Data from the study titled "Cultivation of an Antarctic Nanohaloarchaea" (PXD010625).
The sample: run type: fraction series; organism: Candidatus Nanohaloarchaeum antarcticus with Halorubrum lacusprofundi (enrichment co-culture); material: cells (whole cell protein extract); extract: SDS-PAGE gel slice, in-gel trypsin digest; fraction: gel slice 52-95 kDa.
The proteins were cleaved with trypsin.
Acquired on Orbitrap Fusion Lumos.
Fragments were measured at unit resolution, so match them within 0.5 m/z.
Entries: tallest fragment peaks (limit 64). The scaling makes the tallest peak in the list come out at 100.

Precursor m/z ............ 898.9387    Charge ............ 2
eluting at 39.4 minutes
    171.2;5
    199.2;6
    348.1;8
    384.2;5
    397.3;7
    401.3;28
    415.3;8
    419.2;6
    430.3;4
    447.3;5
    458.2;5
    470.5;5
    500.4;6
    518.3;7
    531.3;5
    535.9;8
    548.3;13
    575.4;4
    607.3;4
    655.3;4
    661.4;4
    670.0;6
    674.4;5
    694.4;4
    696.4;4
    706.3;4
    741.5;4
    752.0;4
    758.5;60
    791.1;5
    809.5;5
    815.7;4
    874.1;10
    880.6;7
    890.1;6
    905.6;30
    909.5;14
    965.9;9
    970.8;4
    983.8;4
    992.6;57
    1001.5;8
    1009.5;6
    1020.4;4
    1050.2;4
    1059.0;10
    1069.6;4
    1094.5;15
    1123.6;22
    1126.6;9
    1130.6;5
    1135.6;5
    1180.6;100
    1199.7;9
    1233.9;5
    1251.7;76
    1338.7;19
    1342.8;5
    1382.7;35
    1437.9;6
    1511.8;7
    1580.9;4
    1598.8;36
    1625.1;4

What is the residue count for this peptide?
Number of residues: 16.

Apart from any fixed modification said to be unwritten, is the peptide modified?
No modification to report.

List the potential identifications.
#1 VVSEMAGMSFPIFPER (prob. 99%)

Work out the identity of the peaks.
171.2: a2+; 199.2: b2+; 384.2: y3-NH3+; 397.3: b4-H2O+; 401.3: y3+; 415.3: b4+; 518.3: a5+; 531.3: y4-NH3+; 548.3: y4+; 661.4: y5+; 674.4: b7+; 741.5: y6-NH3+; 758.5: y6+; 890.1: precursor-H2O++; 905.6: y7+; 992.6: y8+; 1123.6: y9+; 1180.6: y10+; 1251.7: y11+; 1382.7: y12+; 1511.8: y13+; 1580.9: y14-H2O+; 1598.8: y14+

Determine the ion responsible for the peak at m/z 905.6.
m/z 905.6 is identified as y7+, representing the last 7 residues (FPIFPER), charge 1+.

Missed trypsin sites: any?
Missed cleavages: none.

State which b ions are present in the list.
b2, b4 and b7.

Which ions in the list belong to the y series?
y3, y4, y5, y6, y7, y8, y9, y10, y11, y12, y13 and y14.